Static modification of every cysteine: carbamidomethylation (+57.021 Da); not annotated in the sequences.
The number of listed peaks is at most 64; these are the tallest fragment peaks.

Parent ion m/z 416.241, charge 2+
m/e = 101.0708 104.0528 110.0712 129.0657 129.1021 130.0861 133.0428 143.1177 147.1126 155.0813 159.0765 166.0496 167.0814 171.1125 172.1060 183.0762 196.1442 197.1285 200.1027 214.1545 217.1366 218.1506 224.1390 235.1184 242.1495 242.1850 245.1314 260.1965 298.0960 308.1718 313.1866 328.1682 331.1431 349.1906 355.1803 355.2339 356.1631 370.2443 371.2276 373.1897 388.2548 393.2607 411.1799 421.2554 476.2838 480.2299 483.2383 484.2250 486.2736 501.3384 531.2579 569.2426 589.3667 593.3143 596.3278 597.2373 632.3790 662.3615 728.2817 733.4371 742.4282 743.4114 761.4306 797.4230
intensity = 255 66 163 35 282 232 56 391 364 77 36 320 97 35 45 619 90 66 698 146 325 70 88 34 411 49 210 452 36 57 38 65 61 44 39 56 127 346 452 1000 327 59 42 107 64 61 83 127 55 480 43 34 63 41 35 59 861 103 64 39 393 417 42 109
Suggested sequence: AQMIQIK 99%
Modifications: none | Calculated mass: 830.4684 Da | Share of listed intensity explained: 70% | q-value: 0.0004 | Neutral mass: 830.467 Da
Ions assigned: internal-QMI = 373.1897 | y5 = 632.3790 | b2 = 200.1027 | b2-NH3 = 183.0762 | y4 = 501.3384 | y3-NH3 = 371.2276 | y2 = 260.1965 | y6-NH3 = 743.4114 | internal-IQ = 242.1495 | y1 = 147.1126 | y3-H2O = 370.2443 | y3 = 388.2548 | internal-MI-CO = 217.1366 | y1-H2O = 129.1021 | imm. Q = 101.0708 | y1-NH3 = 130.0861 | internal-MI = 245.1314 | internal-IQ-CO = 214.1545 | imm. M = 104.0528 | b3 = 331.1431 | internal-IQI = 355.2339 | internal-MIQI = 486.2736 | y2-H2O = 242.1850 | a2 = 172.1060

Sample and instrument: Sample details: material: cells. Enzyme used for proteolysis: trypsin. The measurements were made on Orbitrap Fusion Lumos.